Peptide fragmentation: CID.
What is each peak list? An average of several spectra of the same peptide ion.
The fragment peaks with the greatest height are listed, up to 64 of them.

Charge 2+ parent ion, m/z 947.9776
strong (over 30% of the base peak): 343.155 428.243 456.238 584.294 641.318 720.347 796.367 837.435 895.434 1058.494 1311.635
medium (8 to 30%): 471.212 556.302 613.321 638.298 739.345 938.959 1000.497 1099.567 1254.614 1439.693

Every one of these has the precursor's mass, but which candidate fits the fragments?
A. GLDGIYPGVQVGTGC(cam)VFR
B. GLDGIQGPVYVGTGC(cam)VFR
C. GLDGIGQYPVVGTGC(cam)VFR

B: GLDGIQGPVYVGTGC(cam)VFR.

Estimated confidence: 0.99
Peaks accounted for:
  343.16 b4
  428.24 a5
  456.24 b5
  556.30 a6
  584.29 b6
  613.32 a7
  638.30 y5
  641.32 b7
  720.35 y13^2
  739.35 y6
  796.37 y7
  837.44 b9
  895.43 y8
  938.96 precursor-H2O^2
  1000.50 b10
  1058.49 y9
  1099.57 b11
  1254.61 y11
  1311.64 y12
  1439.69 y13